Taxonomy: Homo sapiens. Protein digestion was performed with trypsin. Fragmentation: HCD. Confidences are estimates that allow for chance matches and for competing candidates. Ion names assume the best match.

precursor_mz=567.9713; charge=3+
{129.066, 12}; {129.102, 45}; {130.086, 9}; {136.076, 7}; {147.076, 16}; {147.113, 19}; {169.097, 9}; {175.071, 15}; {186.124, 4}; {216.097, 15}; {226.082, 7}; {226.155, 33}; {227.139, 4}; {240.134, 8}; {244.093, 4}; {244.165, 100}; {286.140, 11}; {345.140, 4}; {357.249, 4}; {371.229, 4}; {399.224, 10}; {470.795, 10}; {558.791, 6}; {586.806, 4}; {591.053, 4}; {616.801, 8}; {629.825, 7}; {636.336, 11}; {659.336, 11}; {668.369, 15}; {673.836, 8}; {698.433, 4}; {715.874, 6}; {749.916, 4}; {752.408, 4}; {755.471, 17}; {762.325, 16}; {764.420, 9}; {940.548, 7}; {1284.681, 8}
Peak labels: y1 +K (147.113), y2 +P (244.165), y3 +I (357.249), y7 (755.471), y9^2+ +GK (470.795), y14^2+ (764.420), b2 +SS (175.071), b7 (762.325), y1-H2O (129.102), y1-NH3 (130.086), y2-H2O (226.155), y2-NH3 (227.139), b3-H2O (244.093), a2 (147.076), int. GK (186.124), int. SQ (216.097), int. GEV (286.140), int. SQE (345.140), int. GEVI (399.224)
Assignment: SSSQEKN[+0.9840]GKGEVIIPK [fairly confident, 95%] / SSSQ[+0.9840]EKNGKGEVIIPK [doubtful, 5%]
These differ only in where the modification sits.
Modified residues: deamidation on N7; Calculated monoisotopic mass: 1700.8945 Da; Matched intensity: 69%; Cleavages seen: 6 of 15; Protein: N-acetyllactosaminide beta-1,3-N-acetylglucosaminyltransferase 2 (B3GNT2, Q9NY97); Location: 30-45; Stretches of unproven order: S3-N7, G8-K9, G10-I13